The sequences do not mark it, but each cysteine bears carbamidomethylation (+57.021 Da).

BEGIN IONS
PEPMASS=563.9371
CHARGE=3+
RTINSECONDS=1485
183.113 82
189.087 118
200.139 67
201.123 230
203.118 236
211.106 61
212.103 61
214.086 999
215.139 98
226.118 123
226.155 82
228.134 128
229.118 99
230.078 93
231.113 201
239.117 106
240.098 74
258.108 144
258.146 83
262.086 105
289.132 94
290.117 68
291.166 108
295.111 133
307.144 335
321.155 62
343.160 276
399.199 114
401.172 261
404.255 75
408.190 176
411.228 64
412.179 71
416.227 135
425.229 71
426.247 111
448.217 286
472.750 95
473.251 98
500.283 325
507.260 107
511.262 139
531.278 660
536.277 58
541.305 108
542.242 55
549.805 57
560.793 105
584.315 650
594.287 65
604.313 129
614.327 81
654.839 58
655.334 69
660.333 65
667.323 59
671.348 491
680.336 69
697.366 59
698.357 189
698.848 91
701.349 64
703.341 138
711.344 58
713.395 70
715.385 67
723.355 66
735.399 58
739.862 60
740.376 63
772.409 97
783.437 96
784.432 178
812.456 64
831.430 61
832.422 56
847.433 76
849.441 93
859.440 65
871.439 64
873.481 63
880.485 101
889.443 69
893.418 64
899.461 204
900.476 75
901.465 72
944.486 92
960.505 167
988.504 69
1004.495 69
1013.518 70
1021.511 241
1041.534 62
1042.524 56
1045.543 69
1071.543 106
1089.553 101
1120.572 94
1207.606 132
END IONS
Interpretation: FM(ox)STSVGDRVSVTCK - 99%
Modified residues: oxidation on M2
Calculated mass: 1688.7862 Da
Matched intensity: 20%
Order not shown by the fragments: F1-M2, G7-D8, R9-V10, C14-K15
Fragment assignments:
231.113 b2-CH4SO
289.132 y5-NH3²⁺
290.117 y2-NH3
295.111 b2
307.144 y2
408.190 y3
416.227 y7-H2O²⁺
425.229 y7²⁺
507.260 y4
511.262 y9²⁺
560.793 y10²⁺
594.287 y5
604.313 y11²⁺
654.839 y12²⁺
698.357 y13²⁺
832.422 y7-NH3
1004.495 y9-NH3
1021.511 y9
1120.572 y10
1207.606 y11

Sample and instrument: Proteolysis: trypsin. Mass spectrometer Q Exactive, fragmentation HCD.